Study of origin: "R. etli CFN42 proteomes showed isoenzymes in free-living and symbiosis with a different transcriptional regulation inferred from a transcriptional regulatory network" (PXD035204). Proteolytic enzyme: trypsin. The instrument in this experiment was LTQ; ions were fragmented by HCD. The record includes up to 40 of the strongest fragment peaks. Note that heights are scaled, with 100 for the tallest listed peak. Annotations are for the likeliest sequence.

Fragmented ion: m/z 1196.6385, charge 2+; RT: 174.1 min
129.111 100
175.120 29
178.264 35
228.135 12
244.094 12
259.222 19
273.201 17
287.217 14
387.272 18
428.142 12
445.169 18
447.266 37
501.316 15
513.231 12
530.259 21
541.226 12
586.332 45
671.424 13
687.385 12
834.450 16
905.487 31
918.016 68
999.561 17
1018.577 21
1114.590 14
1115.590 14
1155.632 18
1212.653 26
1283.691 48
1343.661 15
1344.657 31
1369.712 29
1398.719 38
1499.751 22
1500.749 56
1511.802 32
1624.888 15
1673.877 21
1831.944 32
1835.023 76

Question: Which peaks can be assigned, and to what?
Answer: y1 = 175.120, int GEG = 244.094, y3 = 387.272, b5-NH3 = 428.142, b5 = 445.169, b6-NH3 = 541.226, y7 = 687.385, y8 = 834.450, y9 = 905.487, y18²⁺ = 918.016, y10 = 1018.577, y11 = 1155.632, y12 = 1212.653, y13 = 1283.691, y14 = 1398.719, y15 = 1511.802, y16 = 1624.888, y18 = 1835.023

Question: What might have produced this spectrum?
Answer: {"NSGEGIPLLLDAGHLAFAGGDVLR": "almost certain"}

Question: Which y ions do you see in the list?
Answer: y1, y3, y7, y8, y9, y10, y11, y12, y13, y14, y15, y16 and y18.

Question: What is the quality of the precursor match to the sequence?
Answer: Referenced to the computed m/z of 1196.6346, the error is +3.3 ppm.